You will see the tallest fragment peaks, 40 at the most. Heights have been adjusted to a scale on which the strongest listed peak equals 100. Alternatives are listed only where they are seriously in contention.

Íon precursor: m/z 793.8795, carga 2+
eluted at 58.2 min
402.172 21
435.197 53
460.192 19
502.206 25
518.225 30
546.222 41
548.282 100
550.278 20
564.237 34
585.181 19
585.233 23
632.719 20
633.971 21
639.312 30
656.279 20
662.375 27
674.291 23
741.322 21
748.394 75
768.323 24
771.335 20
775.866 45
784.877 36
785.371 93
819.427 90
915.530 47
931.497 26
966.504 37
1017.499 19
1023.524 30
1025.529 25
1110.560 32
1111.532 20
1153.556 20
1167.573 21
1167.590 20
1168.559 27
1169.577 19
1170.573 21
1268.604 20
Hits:
1. FGGGTGSGFASLLMER, probability 0.99
Chemical formula: C69H107N19O22S; Monoisotopic mass: 1585.7559 Da; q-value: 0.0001; Observed mass: 1585.744 Da; Cleavage: one end was not made by the enzyme
Peaks accounted for:
402.172 21 = b5-H2O
435.197 53 = y3
460.192 19 = ?
502.206 25 = ?
518.225 30 = ?
546.222 41 = b7-H2O
548.282 100 = y4
550.278 20 = ?
564.237 34 = b7
585.181 19 = ?
585.233 23 = ?
632.719 20 = ?
633.971 21 = ?
639.312 30 = ?
656.279 20 = ?
662.375 27 = ?
674.291 23 = ?
741.322 21 = ?
748.394 75 = y6
768.323 24 = b9
771.335 20 = ?
775.866 45 = ?
784.877 36 = precursor-H2O²⁺
785.371 93 = precursor-NH3²⁺
819.427 90 = y7
915.530 47 = ?
931.497 26 = ?
966.504 37 = y8
1017.499 19 = ?
1023.524 30 = y9
1025.529 25 = ?
1110.560 32 = y10
1111.532 20 = ?
1153.556 20 = ?
1167.573 21 = ?
1167.590 20 = y11
1168.559 27 = ?
1169.577 19 = ?
1170.573 21 = ?
1268.604 20 = y12

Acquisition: Conditions of this sample: organism: Macaca fascicularis; material: sperm. Proteolytic enzyme: trypsin. Acquisition was done on timsTOF Pro.